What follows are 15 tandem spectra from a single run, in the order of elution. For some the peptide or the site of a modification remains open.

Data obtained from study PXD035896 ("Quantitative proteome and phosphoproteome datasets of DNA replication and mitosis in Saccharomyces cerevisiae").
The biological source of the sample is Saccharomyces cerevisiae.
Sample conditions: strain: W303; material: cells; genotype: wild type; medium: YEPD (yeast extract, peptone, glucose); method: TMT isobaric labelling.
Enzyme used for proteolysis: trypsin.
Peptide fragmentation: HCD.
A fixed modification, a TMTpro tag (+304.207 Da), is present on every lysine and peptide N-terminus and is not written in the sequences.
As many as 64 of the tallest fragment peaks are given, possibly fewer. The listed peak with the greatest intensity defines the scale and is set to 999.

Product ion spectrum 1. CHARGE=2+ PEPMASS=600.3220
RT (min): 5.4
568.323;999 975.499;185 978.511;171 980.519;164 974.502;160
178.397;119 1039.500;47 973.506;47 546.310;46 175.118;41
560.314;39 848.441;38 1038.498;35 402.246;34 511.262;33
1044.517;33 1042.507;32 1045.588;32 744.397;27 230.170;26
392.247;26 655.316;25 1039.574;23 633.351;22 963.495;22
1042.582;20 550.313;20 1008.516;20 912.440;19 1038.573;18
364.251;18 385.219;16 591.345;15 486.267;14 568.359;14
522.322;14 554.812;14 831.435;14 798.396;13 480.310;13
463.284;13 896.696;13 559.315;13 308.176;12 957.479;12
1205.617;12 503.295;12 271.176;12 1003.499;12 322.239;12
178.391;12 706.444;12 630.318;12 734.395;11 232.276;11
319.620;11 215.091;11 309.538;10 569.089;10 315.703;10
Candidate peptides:
1. SASM(ox)TNLR 0.90
Share of listed intensity explained: 47%; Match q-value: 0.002
Explained peaks:
y1: 175.118
y2-NH3: 271.176
a1: 364.251
y3-NH3: 385.219
b1: 392.247
y3: 402.246
b2: 463.284
y4-NH3: 486.267
y4: 503.295
a3: 522.322
b3: 550.313
p-CH4SO^2+: 568.323
b4-CH4SO: 633.351
b5-CH4SO: 734.395
y7-CH4SO: 744.397
b5: 798.396
b6-CH4SO: 848.441
b6: 912.440

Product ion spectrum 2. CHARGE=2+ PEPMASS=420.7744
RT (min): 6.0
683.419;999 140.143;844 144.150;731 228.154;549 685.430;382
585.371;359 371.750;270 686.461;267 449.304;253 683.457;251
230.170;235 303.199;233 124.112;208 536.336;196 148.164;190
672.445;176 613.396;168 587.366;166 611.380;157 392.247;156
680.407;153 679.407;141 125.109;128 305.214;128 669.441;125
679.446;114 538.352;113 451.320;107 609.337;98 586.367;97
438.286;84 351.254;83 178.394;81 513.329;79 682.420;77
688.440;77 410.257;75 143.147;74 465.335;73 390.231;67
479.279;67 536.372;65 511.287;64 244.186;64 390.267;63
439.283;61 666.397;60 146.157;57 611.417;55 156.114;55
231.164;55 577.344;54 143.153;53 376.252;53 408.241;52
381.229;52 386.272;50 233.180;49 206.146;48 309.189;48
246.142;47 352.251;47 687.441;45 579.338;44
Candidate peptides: not identified

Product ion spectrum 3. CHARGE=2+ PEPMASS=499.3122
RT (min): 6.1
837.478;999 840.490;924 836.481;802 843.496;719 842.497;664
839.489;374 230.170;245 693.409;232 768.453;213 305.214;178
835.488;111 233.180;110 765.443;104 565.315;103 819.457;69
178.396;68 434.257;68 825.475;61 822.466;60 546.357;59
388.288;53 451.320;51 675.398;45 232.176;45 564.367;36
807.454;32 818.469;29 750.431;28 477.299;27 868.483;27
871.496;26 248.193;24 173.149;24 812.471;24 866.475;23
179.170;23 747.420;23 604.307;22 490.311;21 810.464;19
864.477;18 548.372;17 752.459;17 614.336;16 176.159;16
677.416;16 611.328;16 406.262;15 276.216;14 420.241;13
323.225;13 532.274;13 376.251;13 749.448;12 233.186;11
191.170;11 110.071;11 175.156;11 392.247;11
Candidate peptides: unassigned

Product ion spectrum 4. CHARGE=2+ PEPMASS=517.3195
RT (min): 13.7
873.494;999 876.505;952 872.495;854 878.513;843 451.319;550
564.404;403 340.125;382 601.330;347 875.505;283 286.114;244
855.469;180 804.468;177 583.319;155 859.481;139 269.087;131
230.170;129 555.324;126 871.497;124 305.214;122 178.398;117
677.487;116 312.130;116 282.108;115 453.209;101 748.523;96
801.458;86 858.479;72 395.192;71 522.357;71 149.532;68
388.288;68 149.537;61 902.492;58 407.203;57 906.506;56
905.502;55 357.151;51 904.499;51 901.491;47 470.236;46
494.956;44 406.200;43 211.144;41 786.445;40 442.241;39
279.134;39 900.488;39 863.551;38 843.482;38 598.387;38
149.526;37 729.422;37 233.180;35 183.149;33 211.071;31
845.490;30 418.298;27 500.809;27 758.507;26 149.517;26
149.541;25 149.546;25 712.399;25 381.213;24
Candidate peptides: unidentified

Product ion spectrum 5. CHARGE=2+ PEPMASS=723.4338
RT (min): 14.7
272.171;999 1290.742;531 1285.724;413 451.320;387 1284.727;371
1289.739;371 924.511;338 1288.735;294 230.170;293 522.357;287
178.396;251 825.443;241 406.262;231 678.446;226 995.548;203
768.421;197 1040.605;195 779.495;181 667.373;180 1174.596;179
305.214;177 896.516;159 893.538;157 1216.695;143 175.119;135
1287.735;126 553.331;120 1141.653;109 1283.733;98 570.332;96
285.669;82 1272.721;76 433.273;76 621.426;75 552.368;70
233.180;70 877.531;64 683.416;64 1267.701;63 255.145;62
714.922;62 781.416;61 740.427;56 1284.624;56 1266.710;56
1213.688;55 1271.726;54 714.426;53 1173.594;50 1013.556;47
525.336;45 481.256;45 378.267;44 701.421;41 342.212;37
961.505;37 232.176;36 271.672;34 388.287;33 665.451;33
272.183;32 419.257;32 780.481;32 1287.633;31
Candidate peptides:
1. TFNTGVAK 0.99
Share of listed intensity explained: 38%; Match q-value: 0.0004
Explained peaks:
whole tag: 305.214
a1: 378.267
b1: 406.262
y1: 451.320
y2: 522.357
a2: 525.336
b2: 553.331
y3: 621.426
b3: 667.373
y4: 678.446
p-H2O^2+: 714.426
p-NH3^2+: 714.922
a4: 740.427
b4: 768.421
y5: 779.495
b5: 825.443
y6: 893.538
a6: 896.516
b6: 924.511
b7: 995.548
y7: 1040.605

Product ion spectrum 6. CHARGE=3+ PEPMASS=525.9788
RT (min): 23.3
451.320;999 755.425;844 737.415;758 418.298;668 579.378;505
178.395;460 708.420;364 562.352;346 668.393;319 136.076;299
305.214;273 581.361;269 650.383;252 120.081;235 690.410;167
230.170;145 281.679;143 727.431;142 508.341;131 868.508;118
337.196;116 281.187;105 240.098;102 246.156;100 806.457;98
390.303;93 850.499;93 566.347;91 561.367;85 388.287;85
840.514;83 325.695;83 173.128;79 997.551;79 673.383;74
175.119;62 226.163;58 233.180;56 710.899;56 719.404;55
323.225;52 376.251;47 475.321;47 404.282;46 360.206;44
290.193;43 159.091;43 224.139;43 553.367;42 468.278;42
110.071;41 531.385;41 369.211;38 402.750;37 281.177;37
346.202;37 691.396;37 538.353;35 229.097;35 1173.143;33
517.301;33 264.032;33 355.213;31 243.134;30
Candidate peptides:
1. LYSSIEQK 0.98
Share of listed intensity explained: 71%; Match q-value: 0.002
Explained peaks:
Imm-Y: 136.076
y1^2+: 226.163
internal IE: 243.134
y2-NH3^2+: 281.679
y2^2+: 290.193
whole tag: 305.214
y3-NH3^2+: 346.202
a1: 390.303
b1: 418.298
y1: 451.320
a2: 553.367
y2-H2O: 561.367
y2-NH3: 562.352
y2: 579.378
b2: 581.361
b3-H2O: 650.383
b3: 668.393
y3-H2O: 690.410
y3-NH3: 691.396
y3: 708.420
a4: 727.431
b4-H2O: 737.415
b4: 755.425
a5: 840.514
b5-H2O: 850.499
b5: 868.508
b6: 997.551

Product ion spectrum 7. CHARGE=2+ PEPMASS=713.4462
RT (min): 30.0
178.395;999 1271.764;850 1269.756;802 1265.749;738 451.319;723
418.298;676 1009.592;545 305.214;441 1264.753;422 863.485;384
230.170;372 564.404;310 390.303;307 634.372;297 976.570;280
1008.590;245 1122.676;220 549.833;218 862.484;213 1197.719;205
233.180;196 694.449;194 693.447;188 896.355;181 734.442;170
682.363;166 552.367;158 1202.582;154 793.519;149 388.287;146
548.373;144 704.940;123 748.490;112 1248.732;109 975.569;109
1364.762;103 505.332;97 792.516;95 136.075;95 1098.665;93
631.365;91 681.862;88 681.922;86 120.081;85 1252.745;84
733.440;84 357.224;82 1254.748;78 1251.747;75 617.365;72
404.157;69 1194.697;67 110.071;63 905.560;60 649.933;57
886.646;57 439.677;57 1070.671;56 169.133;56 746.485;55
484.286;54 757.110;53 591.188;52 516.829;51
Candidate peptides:
1. ISEVELK 0.90
Share of listed intensity explained: 28%; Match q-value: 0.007
Explained peaks:
whole tag: 305.214
a1: 390.303
b1: 418.298
y1: 451.319
b2: 505.332
y2: 564.404
b3: 634.372
y3: 693.447
b4: 733.440
y4: 792.516
b5: 862.484
b6: 975.569
y6: 1008.590

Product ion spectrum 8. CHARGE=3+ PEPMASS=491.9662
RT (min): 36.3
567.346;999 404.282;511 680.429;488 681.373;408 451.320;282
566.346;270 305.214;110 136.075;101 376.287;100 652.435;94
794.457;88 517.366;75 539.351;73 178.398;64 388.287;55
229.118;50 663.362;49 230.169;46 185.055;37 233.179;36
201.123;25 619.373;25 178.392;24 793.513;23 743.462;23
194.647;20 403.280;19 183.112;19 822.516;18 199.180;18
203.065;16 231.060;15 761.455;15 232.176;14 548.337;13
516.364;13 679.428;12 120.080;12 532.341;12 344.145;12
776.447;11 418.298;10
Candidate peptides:
1. VYILDDK 0.95
Share of listed intensity explained: 87%; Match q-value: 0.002
Explained peaks:
Imm-Y: 136.075
internal LD-CO: 201.123
internal DD-CO: 203.065
internal LD: 229.118
internal DD: 231.060
whole tag: 305.214
internal LDD: 344.145
a1: 376.287
b1: 404.282
y1: 451.320
a2: 539.351
y2-H2O: 548.337
y2: 566.346
b2: 567.346
a3: 652.435
y3-H2O: 663.362
b3: 680.429
y3: 681.373
y4-H2O: 776.447
b4: 793.513
y4: 794.457

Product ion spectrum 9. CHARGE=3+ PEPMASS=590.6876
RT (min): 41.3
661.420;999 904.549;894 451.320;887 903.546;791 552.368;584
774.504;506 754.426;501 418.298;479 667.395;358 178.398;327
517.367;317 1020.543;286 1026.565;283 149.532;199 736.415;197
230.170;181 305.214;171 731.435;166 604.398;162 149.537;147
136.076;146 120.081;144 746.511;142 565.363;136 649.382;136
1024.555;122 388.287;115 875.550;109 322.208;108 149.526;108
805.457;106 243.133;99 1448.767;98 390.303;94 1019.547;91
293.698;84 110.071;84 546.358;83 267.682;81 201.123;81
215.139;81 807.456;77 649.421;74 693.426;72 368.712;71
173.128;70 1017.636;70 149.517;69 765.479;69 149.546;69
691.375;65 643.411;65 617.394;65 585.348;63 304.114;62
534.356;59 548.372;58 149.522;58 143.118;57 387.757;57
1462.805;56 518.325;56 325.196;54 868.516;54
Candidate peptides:
1. IVSGLELSDTK 0.99
Share of listed intensity explained: 66%; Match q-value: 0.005
Explained peaks:
internal LS-CO: 173.128
internal LS: 201.123
internal LE-CO: 215.139
internal LE: 243.133
y2-H2O^2+: 267.682
internal SDT: 304.114
whole tag: 305.214
y3-H2O^2+: 325.196
y4-H2O^2+: 368.712
a1: 390.303
b1: 418.298
y1: 451.320
b2: 517.367
y2-H2O: 534.356
y2: 552.368
b3: 604.398
b4-H2O: 643.411
y3-H2O: 649.382
b4: 661.420
y3: 667.395
y4-H2O: 736.415
a5: 746.511
y4: 754.426
b5: 774.504
a6: 875.550
b6: 903.546
b6 M+1: 904.549

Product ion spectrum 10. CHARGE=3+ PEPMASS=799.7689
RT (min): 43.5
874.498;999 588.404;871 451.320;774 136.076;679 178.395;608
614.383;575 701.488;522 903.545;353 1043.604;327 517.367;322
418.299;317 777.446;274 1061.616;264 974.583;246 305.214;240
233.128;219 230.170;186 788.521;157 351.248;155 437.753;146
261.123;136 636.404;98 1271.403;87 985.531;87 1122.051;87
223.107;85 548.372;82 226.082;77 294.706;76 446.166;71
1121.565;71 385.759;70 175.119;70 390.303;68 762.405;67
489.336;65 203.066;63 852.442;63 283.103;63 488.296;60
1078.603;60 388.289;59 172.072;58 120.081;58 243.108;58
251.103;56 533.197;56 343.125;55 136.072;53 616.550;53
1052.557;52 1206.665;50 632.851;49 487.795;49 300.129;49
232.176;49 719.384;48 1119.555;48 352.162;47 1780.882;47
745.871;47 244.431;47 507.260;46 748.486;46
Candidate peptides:
1. LVAISDASYGNQPYYK 0.50
2. IVAISDASYGNQPYYK 0.50
Mass alone cannot separate the I and L versions.
Explained peaks (first sequence):
Imm-Y: 136.076
internal GN: 172.072
internal SD: 203.066
internal SY-CO: 223.107
internal PY-CO: 233.128
internal NQ: 243.108
internal SY: 251.103
internal PY: 261.123
internal GNQ: 300.129
whole tag: 305.214
a1: 390.303
b1: 418.299
y4^2+: 437.753
y1: 451.320
b2: 517.367
b3: 588.404
y2: 614.383
b4: 701.488
y3: 777.446
b5: 788.521
y4: 874.498
b6: 903.545
b7: 974.583
y5-NH3: 985.531
b8-H2O: 1043.604
b8: 1061.616
b9-H2O: 1206.665

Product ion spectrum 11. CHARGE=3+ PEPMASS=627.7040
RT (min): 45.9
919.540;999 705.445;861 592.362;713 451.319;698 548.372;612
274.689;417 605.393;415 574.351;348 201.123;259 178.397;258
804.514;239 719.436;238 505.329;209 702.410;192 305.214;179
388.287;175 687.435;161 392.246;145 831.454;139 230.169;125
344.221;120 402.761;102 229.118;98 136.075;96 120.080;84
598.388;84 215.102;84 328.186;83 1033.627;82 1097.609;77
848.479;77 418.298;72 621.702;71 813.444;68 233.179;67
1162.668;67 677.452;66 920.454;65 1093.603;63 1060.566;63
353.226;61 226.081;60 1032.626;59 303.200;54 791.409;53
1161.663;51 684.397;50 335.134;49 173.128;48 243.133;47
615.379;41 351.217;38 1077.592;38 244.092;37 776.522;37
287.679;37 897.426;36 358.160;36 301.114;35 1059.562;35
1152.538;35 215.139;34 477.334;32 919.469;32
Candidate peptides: no peptide assigned

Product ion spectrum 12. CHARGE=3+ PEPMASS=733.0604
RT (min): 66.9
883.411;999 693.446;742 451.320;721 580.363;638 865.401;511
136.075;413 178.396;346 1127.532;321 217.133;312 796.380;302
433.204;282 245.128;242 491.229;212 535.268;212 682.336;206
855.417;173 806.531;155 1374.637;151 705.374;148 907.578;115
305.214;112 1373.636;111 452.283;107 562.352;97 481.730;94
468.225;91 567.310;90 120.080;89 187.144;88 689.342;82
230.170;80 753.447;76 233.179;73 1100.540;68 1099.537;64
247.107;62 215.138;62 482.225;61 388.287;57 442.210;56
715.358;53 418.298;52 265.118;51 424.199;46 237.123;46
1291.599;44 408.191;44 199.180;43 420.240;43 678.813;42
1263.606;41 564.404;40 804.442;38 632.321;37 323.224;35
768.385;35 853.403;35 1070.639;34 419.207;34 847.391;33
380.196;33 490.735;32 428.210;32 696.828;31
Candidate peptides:
1. FDDNSPFYTIIEK 0.99
Share of listed intensity explained: 73%; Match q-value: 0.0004
Explained peaks:
Imm-F: 120.080
Imm-Y: 136.075
internal TI-CO: 187.144
internal TI: 215.138
internal PF-CO: 217.133
internal YT-CO: 237.123
internal PF: 245.128
internal YT-H2O: 247.107
internal YT: 265.118
whole tag: 305.214
internal PFY: 408.191
y1: 451.320
b1: 452.283
y2-H2O: 562.352
b2: 567.310
y2: 580.363
b3: 682.336
y3: 693.446
a4: 768.385
b4: 796.380
y4: 806.531
a5: 855.417
b5-H2O: 865.401
b5: 883.411
y5: 907.578
y6: 1070.639
a7: 1099.537
a7 M+1: 1100.540
b7: 1127.532
b9-H2O: 1373.636
b9-H2O M+1: 1374.637

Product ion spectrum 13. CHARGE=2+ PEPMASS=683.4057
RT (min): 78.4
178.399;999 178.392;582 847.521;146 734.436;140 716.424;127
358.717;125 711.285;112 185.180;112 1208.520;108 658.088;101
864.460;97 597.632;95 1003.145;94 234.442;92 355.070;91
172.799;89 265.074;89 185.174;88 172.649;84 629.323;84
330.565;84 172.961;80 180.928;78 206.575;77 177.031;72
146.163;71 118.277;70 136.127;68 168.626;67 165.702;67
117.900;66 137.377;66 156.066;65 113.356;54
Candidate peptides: no reliable match

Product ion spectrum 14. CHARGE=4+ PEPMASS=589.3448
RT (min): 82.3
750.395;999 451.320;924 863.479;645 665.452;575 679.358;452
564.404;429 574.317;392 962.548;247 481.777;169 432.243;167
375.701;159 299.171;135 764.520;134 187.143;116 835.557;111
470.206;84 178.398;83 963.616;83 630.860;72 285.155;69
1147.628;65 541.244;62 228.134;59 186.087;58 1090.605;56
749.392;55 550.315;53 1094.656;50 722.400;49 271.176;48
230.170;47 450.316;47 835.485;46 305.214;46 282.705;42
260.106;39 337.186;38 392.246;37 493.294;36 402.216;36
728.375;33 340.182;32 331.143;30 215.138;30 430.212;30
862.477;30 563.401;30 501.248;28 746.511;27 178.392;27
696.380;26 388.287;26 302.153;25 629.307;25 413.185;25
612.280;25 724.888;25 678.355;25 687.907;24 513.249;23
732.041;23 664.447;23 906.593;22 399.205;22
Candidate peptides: no peptide assigned

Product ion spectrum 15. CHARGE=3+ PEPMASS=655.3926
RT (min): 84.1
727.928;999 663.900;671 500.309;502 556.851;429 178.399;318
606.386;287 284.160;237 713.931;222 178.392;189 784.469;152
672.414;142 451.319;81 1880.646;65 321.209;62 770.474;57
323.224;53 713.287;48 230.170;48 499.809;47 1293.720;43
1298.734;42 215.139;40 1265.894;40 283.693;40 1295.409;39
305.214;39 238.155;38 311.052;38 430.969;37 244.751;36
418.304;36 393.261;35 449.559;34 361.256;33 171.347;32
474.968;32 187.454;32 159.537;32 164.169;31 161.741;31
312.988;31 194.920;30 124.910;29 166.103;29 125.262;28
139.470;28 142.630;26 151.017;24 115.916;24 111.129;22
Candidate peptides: none found